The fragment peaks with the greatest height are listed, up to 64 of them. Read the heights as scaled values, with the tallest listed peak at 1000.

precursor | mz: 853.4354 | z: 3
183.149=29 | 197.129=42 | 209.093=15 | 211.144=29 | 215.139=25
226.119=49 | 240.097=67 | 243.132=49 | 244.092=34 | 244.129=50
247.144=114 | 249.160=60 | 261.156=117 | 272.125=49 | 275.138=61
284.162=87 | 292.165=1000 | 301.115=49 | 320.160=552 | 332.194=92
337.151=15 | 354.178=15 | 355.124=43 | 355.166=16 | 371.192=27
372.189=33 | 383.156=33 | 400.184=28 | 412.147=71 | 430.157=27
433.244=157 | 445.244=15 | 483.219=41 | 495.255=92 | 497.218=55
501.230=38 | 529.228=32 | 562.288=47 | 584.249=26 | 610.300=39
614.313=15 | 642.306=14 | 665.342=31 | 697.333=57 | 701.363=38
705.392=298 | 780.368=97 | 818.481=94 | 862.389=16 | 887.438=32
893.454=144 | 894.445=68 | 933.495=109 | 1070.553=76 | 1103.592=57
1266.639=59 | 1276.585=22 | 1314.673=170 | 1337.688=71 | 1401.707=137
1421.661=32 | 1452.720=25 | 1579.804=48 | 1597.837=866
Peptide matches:
  [+57.0215]-VYIEQDGVPVSPFHDIPLYANK, probability 0.75
Identified fragments: 261.156 = y2, 332.194 = y3, 495.255 = y4, 705.392 = y6, 818.481 = y7, 933.495 = y8, 1070.553 = y9, 1314.673 = y11, 1401.707 = y12, 701.363 = y12++, 1597.837 = y14, 320.160 = b2, 433.244 = b3, 562.288 = b4, 862.389 = b7, 244.129 = y2-NH3, 1579.804 = y14-H2O, 292.165 = a2, 183.149 = IP-CO internal, 197.129 = VP internal, 211.144 = IP internal, 215.139 = IE-CO internal, 243.132 = IE internal, 244.092 = QD internal, 272.125 = DGV internal, 284.162 = PVS internal, 301.115 = QDG internal, 371.192 = IEQ internal, 400.184 = QDGV internal, 430.157 = EQDG internal, 445.244 = PLYA internal, 497.218 = PFHD internal, 610.300 = PFHDI internal, 665.342 = PVSPFH internal

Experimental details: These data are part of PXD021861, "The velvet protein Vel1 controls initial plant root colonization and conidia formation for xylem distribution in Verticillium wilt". Organism of origin: Verticillium dahliae JR2. Conditions of this sample: strain: JR2; material: mycelium; medium: potato dextrose medium; time: 72 h growth; extract: GFP-Trap affinity pull-down. Cleavage enzyme: trypsin. For these measurements the instrument was Q Exactive HF. Fragment m/z values are singly charged equivalents where a charge could be assigned, and as recorded otherwise.